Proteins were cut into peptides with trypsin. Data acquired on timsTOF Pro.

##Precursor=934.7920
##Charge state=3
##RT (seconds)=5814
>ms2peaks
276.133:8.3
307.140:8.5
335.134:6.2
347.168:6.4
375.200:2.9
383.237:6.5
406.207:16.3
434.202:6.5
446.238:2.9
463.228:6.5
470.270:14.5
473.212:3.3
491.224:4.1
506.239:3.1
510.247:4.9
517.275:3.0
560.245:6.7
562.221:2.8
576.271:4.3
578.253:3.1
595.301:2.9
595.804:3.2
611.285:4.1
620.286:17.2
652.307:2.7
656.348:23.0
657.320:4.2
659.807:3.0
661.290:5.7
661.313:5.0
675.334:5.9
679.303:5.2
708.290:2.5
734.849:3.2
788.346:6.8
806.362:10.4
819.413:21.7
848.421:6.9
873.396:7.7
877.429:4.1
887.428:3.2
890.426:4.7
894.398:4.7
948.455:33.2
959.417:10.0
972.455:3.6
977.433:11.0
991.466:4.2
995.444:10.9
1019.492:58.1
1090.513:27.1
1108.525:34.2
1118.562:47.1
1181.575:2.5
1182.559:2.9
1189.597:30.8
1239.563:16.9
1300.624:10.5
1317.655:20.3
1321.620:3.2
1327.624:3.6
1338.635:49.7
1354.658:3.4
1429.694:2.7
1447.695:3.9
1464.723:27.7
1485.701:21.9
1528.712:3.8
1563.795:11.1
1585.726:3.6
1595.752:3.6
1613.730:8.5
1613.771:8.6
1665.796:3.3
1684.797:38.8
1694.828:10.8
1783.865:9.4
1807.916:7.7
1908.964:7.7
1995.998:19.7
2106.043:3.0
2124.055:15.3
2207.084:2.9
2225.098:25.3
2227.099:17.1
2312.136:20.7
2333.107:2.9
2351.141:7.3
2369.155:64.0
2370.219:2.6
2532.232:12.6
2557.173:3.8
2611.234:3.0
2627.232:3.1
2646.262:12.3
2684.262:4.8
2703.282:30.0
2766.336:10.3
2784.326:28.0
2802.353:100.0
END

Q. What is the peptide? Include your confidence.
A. VGGGYGSTQSTIMVFQAVAEYWSHVK
Chance of being right: 0.99

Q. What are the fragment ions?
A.
internal FQ 276.133
internal GGGY 335.134
internal FQA 347.168
internal VFQ 375.200
y3 383.237
a5 406.207
b5 434.202
internal VFQA 446.238
a6 463.228
y4 470.270
b6-H2O 473.212
b6 491.224
internal MVFQ 506.239
y8++ 510.247
b7-H2O 560.245
b7 578.253
y10++ 595.301
y10++ 13C 595.804
y5 656.348
b8-H2O 661.290
b8 679.303
y6 819.413
b10 894.398
y7 948.455
b11-H2O 977.433
b11 995.444
y8 1019.492
b12-H2O 1090.513
b12 1108.525
y9 1118.562
y10 1189.597
b13 1239.563
y11-NH3 1300.624
y11 1317.655
b14 1338.635
y12-NH3 1447.695
y12 1464.723
b15 1485.701
y13 1563.795
b16-H2O 1595.752
b16 1613.771
b17 1684.797
y14 1694.828
b18 1783.865
y15 1807.916
y16 1908.964
y17 1995.998
y18-H2O 2106.043
y18 2124.055
y19-H2O 2207.084
y19 2225.098
y20 2312.136
y21-H2O 2351.141
y21 2369.155
y22 2532.232
b24 2557.173
y24 2646.262
y25 2703.282
parent 2802.353

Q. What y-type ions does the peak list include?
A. y3, y4, y5, y6, y7, y8, y9, y10, y11, y12, y13, y14, y15, y16, y17, y18, y19, y20, y21, y22, y24 and y25.

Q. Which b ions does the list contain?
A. b5, b6, b7, b8, b10, b11, b12, b13, b14, b15, b16, b17, b18 and b24.

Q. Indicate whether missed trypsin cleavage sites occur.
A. Missed sites: 0.